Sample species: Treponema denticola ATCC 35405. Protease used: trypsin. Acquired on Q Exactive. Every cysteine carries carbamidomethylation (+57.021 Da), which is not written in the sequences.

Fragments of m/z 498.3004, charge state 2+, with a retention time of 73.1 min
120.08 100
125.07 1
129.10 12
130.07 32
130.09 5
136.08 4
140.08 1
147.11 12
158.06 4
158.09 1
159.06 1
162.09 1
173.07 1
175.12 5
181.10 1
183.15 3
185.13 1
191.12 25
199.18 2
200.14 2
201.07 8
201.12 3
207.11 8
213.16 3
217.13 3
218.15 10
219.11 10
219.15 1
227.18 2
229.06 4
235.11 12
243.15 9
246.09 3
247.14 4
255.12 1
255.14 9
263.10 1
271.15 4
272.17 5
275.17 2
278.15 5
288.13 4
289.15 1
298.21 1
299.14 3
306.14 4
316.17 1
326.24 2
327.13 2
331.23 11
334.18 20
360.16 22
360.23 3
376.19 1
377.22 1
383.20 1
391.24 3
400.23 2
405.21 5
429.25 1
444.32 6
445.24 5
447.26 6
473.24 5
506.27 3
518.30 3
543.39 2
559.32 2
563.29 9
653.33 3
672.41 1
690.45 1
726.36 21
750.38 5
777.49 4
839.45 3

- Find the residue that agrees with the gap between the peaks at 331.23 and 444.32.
  It works out to 113.09, which fits leucine or isoleucine (L/I) (residue mass 113.08).

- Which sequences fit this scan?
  {"FASFVILAK": "very strong"}

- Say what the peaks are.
  147.11 -> y1 +K, 218.15 -> y2 +A, 331.23 -> y3 +L, 444.32 -> y4 +I, 543.39 -> y5 +V, 690.45 -> y6 +F, 777.49 -> y7 +S, 219.11 -> b2 +FA, 306.14 -> b3 +S, 129.10 -> y1-H2O, 130.09 -> y1-NH3, 200.14 -> y2-H2O, 201.12 -> y2-NH3, 288.13 -> b3-H2O, 191.12 -> a2, 278.15 -> a3, 185.13 -> internal-LA, 199.18 -> internal-IL-CO, 207.11 -> internal-SF-CO, 213.16 -> internal-VI, 219.15 -> internal-FV-CO, 227.18 -> internal-IL, 235.11 -> internal-SF, 247.14 -> internal-FV, 298.21 -> internal-ILA, 316.17 -> internal-SFV-H2O, 326.24 -> internal-VIL, 334.18 -> internal-SFV, 360.23 -> internal-FVI, 405.21 -> internal-ASFV, 447.26 -> internal-SFVI, 120.08 -> Imm-F

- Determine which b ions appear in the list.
  b2 and b3.

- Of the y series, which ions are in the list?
  y1, y2, y3, y4, y5, y6 and y7.

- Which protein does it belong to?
  DUF4954 domain-containing protein (TDE_0846, Q73PF3), residues 393 to 401.

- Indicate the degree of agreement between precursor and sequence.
  Expected m/z 498.2999; deviation +1.1 ppm.